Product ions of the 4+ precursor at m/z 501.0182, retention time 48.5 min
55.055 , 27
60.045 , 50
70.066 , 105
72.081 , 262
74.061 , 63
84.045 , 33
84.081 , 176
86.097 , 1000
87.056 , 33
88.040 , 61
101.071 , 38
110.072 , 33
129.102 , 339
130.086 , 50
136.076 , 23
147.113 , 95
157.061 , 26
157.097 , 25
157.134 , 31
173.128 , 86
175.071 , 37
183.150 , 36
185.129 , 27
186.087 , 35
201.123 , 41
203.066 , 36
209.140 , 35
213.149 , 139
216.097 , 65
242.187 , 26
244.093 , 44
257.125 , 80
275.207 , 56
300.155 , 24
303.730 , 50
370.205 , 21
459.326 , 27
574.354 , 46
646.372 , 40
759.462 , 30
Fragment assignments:
immonium S: 60.05
immonium P: 70.07
y1++: 74.06
immonium Q-NH3: 84.05
immonium K-NH3: 84.08
immonium L/I: 86.10
immonium D: 88.04
immonium Q: 101.07
y1-H2O: 129.10
y1-NH3: 130.09
y1: 147.11
internal AL-CO: 157.13
a2: 173.13
internal SD-CO: 175.07
internal AL: 185.13
b2: 201.12
internal SD: 203.07
internal QD-CO: 216.10
internal LK: 242.19
internal QD: 244.09
y2: 275.21
internal DAL: 300.16
y4: 459.33
y5: 574.35
Best candidate: LSDDDKKPTQDALDALKK
Assignment confidence: 0.90
Modifications: none; Calculated monoisotopic mass: 2000.0426 Da; Precursor mass error: +0.5 ppm; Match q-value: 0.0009; Protein: Chaperone protein DnaK (dnaK, A0ABN9YJH5)

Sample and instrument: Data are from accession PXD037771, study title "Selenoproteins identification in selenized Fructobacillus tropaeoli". In terms of species, the sample is from Fructobacillus tropaeoli. Experimental condition: strain: CRL 2034; material: cell-free extract; medium: MRSf; time: 24 h growth; extract: size-exclusion chromatography selenium peak fraction, trypsin digest. Protease for the digest: trypsin. The spectra come from Q Exactive HF, and fragmentation was by HCD.